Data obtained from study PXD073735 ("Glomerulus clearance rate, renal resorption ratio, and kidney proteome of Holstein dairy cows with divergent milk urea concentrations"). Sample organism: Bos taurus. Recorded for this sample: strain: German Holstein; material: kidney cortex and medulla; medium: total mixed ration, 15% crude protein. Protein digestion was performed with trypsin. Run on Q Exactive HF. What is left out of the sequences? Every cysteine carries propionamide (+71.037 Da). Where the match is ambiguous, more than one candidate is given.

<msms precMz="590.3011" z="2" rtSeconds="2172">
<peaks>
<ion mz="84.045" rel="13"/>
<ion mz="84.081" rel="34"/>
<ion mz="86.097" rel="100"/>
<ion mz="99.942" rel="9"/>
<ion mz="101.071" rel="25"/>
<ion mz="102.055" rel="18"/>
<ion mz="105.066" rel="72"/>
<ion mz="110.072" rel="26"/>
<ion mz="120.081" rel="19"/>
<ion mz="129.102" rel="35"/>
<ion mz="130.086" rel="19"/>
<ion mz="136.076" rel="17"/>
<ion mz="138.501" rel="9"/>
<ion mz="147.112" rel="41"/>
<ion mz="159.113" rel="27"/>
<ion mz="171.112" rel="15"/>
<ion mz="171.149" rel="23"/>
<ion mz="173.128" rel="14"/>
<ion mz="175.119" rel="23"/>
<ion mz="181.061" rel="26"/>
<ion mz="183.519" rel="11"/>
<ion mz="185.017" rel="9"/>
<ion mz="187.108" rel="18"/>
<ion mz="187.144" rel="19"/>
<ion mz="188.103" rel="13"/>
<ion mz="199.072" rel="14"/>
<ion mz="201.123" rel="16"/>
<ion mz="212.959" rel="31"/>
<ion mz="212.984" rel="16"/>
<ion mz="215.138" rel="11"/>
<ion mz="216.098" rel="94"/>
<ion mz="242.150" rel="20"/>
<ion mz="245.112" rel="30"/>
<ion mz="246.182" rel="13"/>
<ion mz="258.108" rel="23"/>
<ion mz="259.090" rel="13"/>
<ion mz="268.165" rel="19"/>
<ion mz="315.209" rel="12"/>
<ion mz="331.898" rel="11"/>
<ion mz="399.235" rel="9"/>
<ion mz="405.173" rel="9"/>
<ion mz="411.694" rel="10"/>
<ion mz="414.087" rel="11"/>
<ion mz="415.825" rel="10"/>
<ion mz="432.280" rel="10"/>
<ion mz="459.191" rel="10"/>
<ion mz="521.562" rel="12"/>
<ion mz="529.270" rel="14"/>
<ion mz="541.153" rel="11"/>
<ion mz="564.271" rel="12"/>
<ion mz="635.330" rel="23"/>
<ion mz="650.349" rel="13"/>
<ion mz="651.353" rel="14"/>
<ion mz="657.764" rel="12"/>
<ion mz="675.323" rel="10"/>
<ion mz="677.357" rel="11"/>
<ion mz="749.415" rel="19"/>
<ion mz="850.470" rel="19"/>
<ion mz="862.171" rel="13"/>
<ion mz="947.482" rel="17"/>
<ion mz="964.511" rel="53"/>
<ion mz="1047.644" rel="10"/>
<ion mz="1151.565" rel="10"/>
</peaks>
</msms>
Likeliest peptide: SQNTVW[Dioxidation]SVVK
Reliability: 90%
PTMs: dioxidation on W6
Calculated monoisotopic mass: 1178.5932 Da
Mass error: -4.7 ppm
Intensity explained: 34%
Bond coverage: 7 of 9
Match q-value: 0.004
Assignments:
ion	m/z
imm(Q-NH3)	84.045
imm(K-NH3)	84.081
imm(Q)	101.071
y_1-H2O+	129.102
y_1-NH3+	130.086
y_1+	147.112
a_2+	188.103
b_2-NH3+	199.072
b_2+	216.098
y_2+	246.182
VW[Dioxidation]S internal	405.173
y_4+	432.280
y_5+	650.349
y_6+	749.415
y_7+	850.470
y_8-NH3+	947.482
y_8+	964.511